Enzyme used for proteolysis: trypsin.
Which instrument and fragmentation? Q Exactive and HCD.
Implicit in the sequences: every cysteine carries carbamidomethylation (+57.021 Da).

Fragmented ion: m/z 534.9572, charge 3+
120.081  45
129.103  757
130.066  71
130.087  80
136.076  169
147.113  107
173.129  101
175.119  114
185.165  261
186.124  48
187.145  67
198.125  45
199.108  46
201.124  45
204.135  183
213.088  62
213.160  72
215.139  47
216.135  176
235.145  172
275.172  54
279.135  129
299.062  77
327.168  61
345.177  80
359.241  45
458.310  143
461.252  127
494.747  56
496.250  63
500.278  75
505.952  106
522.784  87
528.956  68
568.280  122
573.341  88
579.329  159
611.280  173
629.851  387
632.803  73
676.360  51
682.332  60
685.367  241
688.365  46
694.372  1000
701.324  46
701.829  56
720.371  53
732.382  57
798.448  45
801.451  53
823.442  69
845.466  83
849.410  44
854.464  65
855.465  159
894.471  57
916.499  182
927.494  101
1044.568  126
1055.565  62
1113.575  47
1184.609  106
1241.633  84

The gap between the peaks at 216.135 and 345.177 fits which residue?
Gap 129.042: glutamate (E), residue mass 129.043.

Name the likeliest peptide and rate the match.
SKETLQAIRDWAGK
P(correct): 0.99

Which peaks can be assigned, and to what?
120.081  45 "unknown"
129.103  757 "y1-H2O"
130.066  71 "unknown"
130.087  80 "y1-NH3"
136.076  169 "unknown"
147.113  107 "y1"
173.129  101 "unknown"
175.119  114 "unknown"
185.165  261 "unknown"
186.124  48 "y2-H2O"
187.145  67 "int(TL-CO)"
198.125  45 "b2-H2O"
199.108  46 "b2-NH3"
201.124  45 "unknown"
204.135  183 "y2"
213.088  62 "unknown"
213.160  72 "unknown"
215.139  47 "int(TL)"
216.135  176 "b2"
235.145  172 "unknown"
275.172  54 "y3"
279.135  129 "unknown"
299.062  77 "unknown"
327.168  61 "b3-H2O"
345.177  80 "b3"
359.241  45 "unknown"
458.310  143 "unknown"
461.252  127 "y4"
494.747  56 "unknown"
496.250  63 "unknown"
500.278  75 "unknown"
505.952  106 "y13+++"
522.784  87 "y9++"
528.956  68 "prec-H2O+++"
568.280  122 "unknown"
573.341  88 "unknown"
579.329  159 "y10++"
611.280  173 "unknown"
629.851  387 "y11++"
632.803  73 "unknown"
676.360  51 "unknown"
682.332  60 "unknown"
685.367  241 "y12-H2O++"
688.365  46 "unknown"
694.372  1000 "y12++"
701.324  46 "unknown"
701.829  56 "unknown"
720.371  53 "b13-NH3++"
732.382  57 "y6"
798.448  45 "unknown"
801.451  53 "unknown"
823.442  69 "unknown"
845.466  83 "y7"
849.410  44 "unknown"
854.464  65 "b8-NH3"
855.465  159 "unknown"
894.471  57 "unknown"
916.499  182 "y8"
927.494  101 "unknown"
1044.568  126 "y9"
1055.565  62 "unknown"
1113.575  47 "unknown"
1184.609  106 "unknown"
1241.633  84 "unknown"